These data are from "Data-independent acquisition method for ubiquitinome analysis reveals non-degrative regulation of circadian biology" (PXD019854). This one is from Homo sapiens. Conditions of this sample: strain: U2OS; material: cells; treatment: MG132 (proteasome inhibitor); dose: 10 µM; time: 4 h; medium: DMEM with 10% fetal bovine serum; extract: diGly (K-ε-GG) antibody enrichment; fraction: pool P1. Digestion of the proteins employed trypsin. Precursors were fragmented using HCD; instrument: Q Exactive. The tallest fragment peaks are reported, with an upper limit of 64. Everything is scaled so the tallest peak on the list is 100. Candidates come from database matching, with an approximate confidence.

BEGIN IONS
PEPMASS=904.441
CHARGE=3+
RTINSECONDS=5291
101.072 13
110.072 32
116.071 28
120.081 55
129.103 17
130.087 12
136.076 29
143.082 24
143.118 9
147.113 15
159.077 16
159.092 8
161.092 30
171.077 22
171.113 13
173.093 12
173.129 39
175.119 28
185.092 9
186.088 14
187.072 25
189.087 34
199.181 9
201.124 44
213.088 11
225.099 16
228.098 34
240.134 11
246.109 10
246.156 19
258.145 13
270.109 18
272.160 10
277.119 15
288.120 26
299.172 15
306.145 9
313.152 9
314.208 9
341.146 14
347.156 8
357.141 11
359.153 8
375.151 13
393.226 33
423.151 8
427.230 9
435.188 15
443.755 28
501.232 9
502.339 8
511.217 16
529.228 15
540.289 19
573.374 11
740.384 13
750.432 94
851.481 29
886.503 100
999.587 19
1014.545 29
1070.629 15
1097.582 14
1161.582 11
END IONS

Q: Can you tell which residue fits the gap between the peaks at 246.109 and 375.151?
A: A gap of 129.042 fits glutamate (E), residue mass 129.043.

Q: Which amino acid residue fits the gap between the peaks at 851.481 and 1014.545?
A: The step is 163.064; tyrosine (Y) has residue mass 163.063 and matches it.

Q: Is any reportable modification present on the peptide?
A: Yes. To be listed: a diglycine remnant of ubiquitin on K14 and oxidation on M15.

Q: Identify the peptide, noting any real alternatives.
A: STGETAVSAFEIDK[GG]M[Oxidation]YTPLFFAR, probability 0.99

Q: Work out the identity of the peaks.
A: 120.081 immonium F | 136.076 immonium Y | 161.092 a2 | 171.077 b2-H2O | 175.119 y1 | 189.087 b2 | 228.098 b3-H2O | 240.134 int AVS-H2O | 246.109 b3 | 246.156 y2 | 258.145 int AVS | 270.109 int TGE-H2O | 272.160 int TAV | 288.120 int TGE | 306.145 int SAF | 347.156 a4 | 357.141 b4-H2O | 375.151 b4 | 393.226 y3 | 435.188 int SAFE | 529.228 b6-H2O | 540.289 y4 | 750.432 y6 | 851.481 y7 | 1014.545 y8 | 1097.582 y9-CH4SO | 1161.582 y9

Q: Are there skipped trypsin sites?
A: No.